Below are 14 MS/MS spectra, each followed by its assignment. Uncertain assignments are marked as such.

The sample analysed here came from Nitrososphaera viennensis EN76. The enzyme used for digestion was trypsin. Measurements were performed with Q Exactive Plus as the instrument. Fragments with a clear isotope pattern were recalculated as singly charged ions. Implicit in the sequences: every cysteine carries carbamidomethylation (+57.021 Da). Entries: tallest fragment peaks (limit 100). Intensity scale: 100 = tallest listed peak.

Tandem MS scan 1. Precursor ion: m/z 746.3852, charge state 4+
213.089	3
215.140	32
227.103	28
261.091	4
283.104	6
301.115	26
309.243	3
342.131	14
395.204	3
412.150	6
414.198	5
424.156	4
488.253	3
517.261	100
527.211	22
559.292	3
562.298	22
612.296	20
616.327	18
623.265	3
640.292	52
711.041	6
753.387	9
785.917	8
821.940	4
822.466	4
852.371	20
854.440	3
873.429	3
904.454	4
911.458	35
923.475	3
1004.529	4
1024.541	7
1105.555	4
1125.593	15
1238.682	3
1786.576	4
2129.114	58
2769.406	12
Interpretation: ITPEN[Deamidated]GQIPDFKAGQFLTIGTHVPSEGK - moderate; alternatively ITPENGQ[Deamidated]IPDFKAGQFLTIGTHVPSEGK - very low
Matched peaks for the first candidate:
ion	m/z
int. PD	213.09
b2	215.14
int. PE	227.10
int. N[Deamidated]GQ	301.12
int. PEN[Deamidated]	342.13
int. GTHV	395.20
int. N[Deamidated]GQI	414.20
int. PDFK	488.25
y5	517.26
int. PEN[Deamidated]GQ	527.21
int. PDFKA	559.29
y6	616.33
int. PEN[Deamidated]GQI	640.29
y7	753.39
y15^2	785.92
b8	854.44
y9	911.46
y26^3	923.48
y10	1024.54
y11	1125.59
y12	1238.68
b20	2129.11

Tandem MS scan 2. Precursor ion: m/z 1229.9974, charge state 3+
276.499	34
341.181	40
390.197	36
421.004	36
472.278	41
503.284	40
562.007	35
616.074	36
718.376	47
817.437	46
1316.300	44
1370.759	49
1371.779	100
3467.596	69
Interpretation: SISALVSGGEANAGPPLGPALGPM[Oxidation]GVNVLQVVNTINEK via the M+1 peak - low
Matched peaks:
ion	m/z
b4-H2O	341.18
y3	390.20
b5	472.28
y4	503.28
y6	718.38
y7	817.44
y12	1370.76

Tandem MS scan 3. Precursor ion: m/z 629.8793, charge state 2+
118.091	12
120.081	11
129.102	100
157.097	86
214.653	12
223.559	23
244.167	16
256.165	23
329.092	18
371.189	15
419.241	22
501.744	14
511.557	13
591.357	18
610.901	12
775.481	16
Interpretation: [Carbamyl]-IVDILAPHLPK - moderate
Matched peaks:
ion	m/z
a1	129.10
b1	157.10
y2	244.17
b2	256.17
b3	371.19
int. LAPH	419.24
y5	591.36
y7	775.48

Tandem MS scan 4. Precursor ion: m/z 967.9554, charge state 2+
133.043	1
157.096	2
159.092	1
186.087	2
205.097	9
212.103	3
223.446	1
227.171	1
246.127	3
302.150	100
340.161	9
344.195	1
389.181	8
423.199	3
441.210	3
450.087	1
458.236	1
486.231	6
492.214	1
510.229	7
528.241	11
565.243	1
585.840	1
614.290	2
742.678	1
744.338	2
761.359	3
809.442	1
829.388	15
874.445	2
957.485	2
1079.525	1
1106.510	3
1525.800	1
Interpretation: NASGGVQFITMPNQTSPW - very high
Matched peaks:
ion	m/z
int. GV	157.10
imm. W	159.09
b2	186.09
y1	205.10
int. PN	212.10
y2	302.15
int. PNQ	340.16
y3	389.18
int. PNQT	441.21
a6	458.24
b6	486.23
int. PNQTS	528.24
b7	614.29
b8-NH3	744.34
b8	761.36
y7	829.39
b9	874.45
b10-H2O	957.49

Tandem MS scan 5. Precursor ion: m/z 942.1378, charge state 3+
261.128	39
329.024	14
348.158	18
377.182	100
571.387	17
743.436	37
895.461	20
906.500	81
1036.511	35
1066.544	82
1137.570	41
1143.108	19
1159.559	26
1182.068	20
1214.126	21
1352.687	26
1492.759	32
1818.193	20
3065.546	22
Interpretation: unknown

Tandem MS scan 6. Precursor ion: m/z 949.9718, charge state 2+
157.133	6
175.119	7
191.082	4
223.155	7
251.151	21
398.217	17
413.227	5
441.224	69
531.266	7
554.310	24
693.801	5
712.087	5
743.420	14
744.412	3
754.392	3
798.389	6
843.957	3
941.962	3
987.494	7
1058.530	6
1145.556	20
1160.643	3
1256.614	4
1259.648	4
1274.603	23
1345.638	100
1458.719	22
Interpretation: [Carbamyl]-FLHIAESAEDLVNQNR - high
Matched peaks:
ion	m/z
y1	175.12
b1	191.08
int. LH-CO	223.16
int. LH	251.15
a3	413.23
b3	441.22
y4	531.27
b4	554.31
y6	743.42
b6	754.39
y14^2	798.39
y8	987.49
y9	1058.53
y10	1145.56
y11	1274.60
y12	1345.64
y13	1458.72

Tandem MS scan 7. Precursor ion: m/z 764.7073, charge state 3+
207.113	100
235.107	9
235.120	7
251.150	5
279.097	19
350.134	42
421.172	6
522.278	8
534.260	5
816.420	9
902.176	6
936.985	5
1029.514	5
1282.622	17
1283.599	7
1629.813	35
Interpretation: AYDALEPHIDATTMQIHHTK - high
Matched peaks:
ion	m/z
a2	207.11
b2	235.11
int. PH	235.12
int. HI	251.15
int. YD	279.10
b3	350.13
b4	421.17
y4	522.28
b5	534.26
y18^2	1029.51
y11	1282.62
y14	1629.81

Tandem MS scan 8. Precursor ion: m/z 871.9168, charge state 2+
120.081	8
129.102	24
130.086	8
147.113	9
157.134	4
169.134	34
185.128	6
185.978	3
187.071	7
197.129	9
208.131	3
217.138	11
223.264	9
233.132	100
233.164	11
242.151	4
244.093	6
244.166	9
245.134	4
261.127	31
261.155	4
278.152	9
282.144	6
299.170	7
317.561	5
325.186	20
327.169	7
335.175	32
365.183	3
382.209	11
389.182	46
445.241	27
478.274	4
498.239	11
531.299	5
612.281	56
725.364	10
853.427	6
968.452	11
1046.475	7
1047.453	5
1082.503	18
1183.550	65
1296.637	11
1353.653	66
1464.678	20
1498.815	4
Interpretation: M[Oxidation]LQGLTNDQINYGMK via the M+1 peak - very high
Matched peaks:
ion	m/z
y1-H2O	129.10
y1-NH3	130.09
y1	147.11
b2-CH4SO	197.13
a2	233.13
int. LQ	242.15
int. DQ	244.09
b2	261.13
y2	278.15
int. LQG	299.17
b3-CH4SO	325.19
y3	335.18
b4-CH4SO	382.21
b3	389.18
y4	498.24
y5	612.28
y6	725.36
y7	853.43
y8	968.45
y9	1082.50
y10	1183.55
y11	1296.64
y12	1353.65
b13	1464.68

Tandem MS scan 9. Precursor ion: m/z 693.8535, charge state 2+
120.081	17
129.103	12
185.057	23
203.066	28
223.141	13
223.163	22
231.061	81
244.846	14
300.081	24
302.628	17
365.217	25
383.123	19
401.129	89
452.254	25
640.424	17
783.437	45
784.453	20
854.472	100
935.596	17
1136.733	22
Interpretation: DDSTLAFLASFAK via the M+1 peak - high
Matched peaks:
ion	m/z
imm. F	120.08
y1-H2O	129.10
a2	203.07
b2	231.06
b3-H2O	300.08
y3	365.22
b4-H2O	401.13
y4	452.25
y7	783.44
y8	854.47

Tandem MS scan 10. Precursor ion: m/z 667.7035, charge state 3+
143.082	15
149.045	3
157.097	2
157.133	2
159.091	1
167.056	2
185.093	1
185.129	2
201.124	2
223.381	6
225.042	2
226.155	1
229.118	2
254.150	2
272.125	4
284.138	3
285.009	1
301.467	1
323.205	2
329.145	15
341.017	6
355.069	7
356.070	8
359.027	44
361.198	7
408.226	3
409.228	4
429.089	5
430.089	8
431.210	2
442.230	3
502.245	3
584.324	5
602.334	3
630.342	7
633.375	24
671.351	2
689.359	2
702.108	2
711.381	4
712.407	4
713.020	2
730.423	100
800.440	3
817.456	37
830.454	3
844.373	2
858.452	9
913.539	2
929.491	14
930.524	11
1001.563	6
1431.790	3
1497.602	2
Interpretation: [Carbamyl]-VEGIKPWFALSPPKGGFK - high
Matched peaks:
ion	m/z
b1	143.08
int. SP-CO	157.10
int. AL-CO	157.13
imm. W	159.09
int. SP	185.09
int. AL	185.13
int. LS	201.12
int. KP	226.16
b2	272.13
int. PW	284.14
int. PPK	323.21
b3	329.15
y4	408.23
y8^2	409.23
int. PWF	431.21
b4	442.23
int. PWFA	502.25
b10-NH3^2	584.32
y6	633.38
y7	730.42
y8-NH3	800.44
y8	817.46
y9	930.52
y10	1001.56
y13	1431.79

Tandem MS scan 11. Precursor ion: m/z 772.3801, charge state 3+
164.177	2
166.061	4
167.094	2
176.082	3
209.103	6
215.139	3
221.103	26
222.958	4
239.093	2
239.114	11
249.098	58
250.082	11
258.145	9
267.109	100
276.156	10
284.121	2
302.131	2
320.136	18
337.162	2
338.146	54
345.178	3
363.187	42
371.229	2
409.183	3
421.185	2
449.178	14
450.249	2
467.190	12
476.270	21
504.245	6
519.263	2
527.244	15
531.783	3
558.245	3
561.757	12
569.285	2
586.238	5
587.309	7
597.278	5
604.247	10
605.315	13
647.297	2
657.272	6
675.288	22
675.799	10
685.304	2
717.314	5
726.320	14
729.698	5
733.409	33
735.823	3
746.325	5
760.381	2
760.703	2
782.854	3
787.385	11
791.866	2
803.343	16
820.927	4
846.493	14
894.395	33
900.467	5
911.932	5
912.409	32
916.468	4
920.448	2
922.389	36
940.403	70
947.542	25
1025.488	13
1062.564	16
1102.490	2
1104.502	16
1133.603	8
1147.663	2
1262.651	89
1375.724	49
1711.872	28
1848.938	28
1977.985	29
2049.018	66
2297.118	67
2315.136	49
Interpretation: unknown

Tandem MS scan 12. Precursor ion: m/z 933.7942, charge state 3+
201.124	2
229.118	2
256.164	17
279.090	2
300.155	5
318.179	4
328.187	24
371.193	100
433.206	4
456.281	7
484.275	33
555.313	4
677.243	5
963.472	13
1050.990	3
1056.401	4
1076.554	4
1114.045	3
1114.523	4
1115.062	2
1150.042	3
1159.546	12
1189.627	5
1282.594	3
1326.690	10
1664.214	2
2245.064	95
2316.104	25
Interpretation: [Carbamyl]-LVDIAPEGDYDIEHIIATTEKDGNK - low
Matched peaks:
ion	m/z
int. DI-CO	201.12
int. DI	229.12
b2	256.16
int. DIA	300.16
y3	318.18
int. VDI	328.19
b3	371.19
y4	433.21
a4	456.28
b4	484.28
b5	555.31
int. PEGDYD	677.24
y9	963.47
y10	1076.55
y20-H2O^2	1114.05
y20-NH3^2	1114.52
y21-NH3^2	1150.04
y11	1189.63
y12	1326.69
y20	2245.06
y21	2316.10

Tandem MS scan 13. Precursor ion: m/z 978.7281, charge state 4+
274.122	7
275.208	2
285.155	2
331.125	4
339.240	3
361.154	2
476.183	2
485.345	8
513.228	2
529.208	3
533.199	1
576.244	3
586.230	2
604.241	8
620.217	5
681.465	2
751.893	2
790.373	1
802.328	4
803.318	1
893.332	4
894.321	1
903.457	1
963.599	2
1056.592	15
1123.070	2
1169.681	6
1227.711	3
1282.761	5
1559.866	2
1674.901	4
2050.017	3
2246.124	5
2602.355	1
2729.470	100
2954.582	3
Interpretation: CISDGACIGVCPTKAIFWM[Oxidation]RPMDYTPGQPVPLKK via the M+2 peak - low; alternatively CISDGACIGVCPTKAIFWMRPM[Oxidation]DYTPGQPVPLKK via the M+2 peak - low
Matched peaks for the first candidate:
ion	m/z
b2	274.12
y2	275.21
b3	361.15
b4	476.18
y4	485.35
b5	533.20
a6	576.24
b6-H2O	586.23
b6	604.24
y6	681.47
y9	963.60
y11	1227.71
y22-H2O	2602.36

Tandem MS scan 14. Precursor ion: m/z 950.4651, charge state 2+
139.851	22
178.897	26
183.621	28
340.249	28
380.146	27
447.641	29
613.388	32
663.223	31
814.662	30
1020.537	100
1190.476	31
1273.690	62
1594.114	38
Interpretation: YSEVM[Oxidation]PGVPEDYKQLK via the M+1 peak - low
Matched peaks:
ion	m/z
b3	380.15
y8	1020.54
y11	1273.69